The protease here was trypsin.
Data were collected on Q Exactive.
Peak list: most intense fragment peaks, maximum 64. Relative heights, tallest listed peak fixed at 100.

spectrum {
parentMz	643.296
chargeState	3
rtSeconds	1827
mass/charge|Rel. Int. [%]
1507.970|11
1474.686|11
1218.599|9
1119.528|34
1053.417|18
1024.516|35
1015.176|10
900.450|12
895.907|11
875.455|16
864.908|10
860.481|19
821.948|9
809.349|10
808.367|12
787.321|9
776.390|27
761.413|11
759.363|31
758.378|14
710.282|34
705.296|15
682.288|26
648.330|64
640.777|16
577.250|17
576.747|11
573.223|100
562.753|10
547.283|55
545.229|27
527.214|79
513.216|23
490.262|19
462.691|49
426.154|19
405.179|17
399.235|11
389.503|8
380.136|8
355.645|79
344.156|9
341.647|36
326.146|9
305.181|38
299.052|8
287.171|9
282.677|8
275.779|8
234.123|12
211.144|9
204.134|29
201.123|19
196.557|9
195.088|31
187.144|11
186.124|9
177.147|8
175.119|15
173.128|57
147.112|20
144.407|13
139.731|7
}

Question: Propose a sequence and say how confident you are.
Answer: {"HGC(cam)AFHVDEVQTGGGATGK": "99%"}

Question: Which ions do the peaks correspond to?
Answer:
m/z 147.112: y1+
m/z 186.124: y2-H2O+
m/z 195.088: b2+
m/z 204.134: y2+
m/z 287.171: y3-H2O+
m/z 305.181: y3+
m/z 344.156: internal-QTGG
m/z 355.645: b6++
m/z 405.179: b7++
m/z 426.154: b4+
m/z 462.691: b8++
m/z 490.262: y6+
m/z 527.214: b9++
m/z 545.229: a5+
m/z 547.283: y7+
m/z 573.223: b5+
m/z 576.747: b10++
m/z 640.777: b11++
m/z 648.330: y8+
m/z 682.288: b12-H2O++
m/z 710.282: b6+
m/z 758.378: y9-H2O+
m/z 759.363: y9-NH3+
m/z 776.390: y9+
m/z 809.349: b7+
m/z 875.455: y10+
m/z 895.907: y18++
m/z 1053.417: b9+
m/z 1119.528: y12+
m/z 1218.599: y13+

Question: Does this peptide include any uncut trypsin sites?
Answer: Count: 0.

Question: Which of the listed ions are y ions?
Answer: y1, y2, y3, y6, y7, y8, y9, y10, y12, y13 and y18.